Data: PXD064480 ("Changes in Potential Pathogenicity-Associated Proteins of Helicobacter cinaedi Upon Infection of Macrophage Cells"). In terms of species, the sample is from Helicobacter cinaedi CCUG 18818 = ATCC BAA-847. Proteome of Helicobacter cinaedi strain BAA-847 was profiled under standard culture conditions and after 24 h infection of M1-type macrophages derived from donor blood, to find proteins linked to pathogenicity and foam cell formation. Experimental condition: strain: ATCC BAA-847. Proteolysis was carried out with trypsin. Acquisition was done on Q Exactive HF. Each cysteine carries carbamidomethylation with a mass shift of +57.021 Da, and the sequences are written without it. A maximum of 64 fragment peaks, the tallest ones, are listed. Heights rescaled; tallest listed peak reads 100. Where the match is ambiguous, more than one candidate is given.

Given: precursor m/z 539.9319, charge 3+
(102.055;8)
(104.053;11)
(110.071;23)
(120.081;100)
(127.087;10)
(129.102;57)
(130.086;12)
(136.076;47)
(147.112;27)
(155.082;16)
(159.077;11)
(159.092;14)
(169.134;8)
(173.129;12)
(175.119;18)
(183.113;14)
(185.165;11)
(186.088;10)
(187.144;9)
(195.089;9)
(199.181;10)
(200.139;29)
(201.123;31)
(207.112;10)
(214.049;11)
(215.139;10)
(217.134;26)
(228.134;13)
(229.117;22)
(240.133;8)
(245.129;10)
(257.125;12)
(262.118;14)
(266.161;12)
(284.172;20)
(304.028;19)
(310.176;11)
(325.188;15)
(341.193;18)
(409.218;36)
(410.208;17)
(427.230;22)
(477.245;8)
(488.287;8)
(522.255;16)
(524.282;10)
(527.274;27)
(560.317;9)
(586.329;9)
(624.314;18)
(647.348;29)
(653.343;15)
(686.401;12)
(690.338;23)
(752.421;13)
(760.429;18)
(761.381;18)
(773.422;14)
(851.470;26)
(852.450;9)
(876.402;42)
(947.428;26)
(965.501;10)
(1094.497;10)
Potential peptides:
1) QGALGPFAN(deam)AYWGHK [0.99]
Elemental formula: C76H104N20O20 | Precursor error: +0.2 ppm | Explained intensity: 57% | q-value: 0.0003 | Neutral mass: 1616.774 Da
Ions assigned:
110.071	immonium H
120.081	immonium F
127.087	internal GP-CO
129.102	y1-H2O
130.086	y1-NH3
136.076	immonium Y
147.112	y1
155.082	internal GP
159.092	immonium W
186.088	b2
195.089	internal GH
217.134	internal PF-CO
245.129	internal PF
257.125	b3
266.161	y2-H2O
284.172	y2
341.193	y3
409.218	b5-H2O
410.208	b5-NH3
427.230	b5
524.282	b6
527.274	y4
653.343	b7-H2O
690.338	y5
761.381	y6
876.402	y7
947.428	y8
1094.497	y9